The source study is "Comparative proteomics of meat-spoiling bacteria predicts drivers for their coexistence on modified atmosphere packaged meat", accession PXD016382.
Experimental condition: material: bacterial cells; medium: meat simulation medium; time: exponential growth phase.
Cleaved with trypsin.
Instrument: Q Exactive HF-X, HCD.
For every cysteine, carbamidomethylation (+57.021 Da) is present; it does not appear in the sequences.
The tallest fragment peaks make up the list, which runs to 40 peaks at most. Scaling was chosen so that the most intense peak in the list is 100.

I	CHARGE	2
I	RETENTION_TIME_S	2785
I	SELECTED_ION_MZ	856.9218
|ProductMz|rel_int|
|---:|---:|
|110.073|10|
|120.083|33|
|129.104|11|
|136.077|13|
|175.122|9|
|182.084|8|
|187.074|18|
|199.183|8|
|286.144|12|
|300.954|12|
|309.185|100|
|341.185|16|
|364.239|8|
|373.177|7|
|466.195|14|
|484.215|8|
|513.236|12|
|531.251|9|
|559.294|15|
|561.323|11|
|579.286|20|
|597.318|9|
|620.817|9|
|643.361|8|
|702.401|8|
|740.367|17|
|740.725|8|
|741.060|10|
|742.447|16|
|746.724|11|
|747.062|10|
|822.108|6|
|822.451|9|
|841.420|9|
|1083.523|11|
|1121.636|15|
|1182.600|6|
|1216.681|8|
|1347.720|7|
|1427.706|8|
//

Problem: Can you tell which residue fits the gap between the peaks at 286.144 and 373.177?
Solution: The gap amounts to 87.033; the matching residue is serine (S) at residue mass 87.032.

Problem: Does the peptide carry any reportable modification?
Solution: None.

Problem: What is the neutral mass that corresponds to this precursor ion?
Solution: Applying (m/z − 1.00728) × 2 yields 1711.829 Da.

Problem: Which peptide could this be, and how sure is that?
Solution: DAVSSAVNQTPDKFAY (secure, 99%)

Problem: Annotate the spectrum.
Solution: [(120.083, "immonium F"), (136.077, "immonium Y"), (182.084, "y_1+"), (187.074, "b_2+"), (286.144, "b_3+"), (341.185, "internal PDK"), (373.177, "b_4+"), (513.236, "b_6-H2O+"), (531.251, "b_6+"), (559.294, "internal PDKFA"), (740.367, "y_6+"), (841.420, "y_7+"), (1083.523, "y_9+"), (1182.600, "y_10+"), (1427.706, "y_13+")]

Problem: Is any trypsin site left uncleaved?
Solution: Yes: after K13 (1 in all).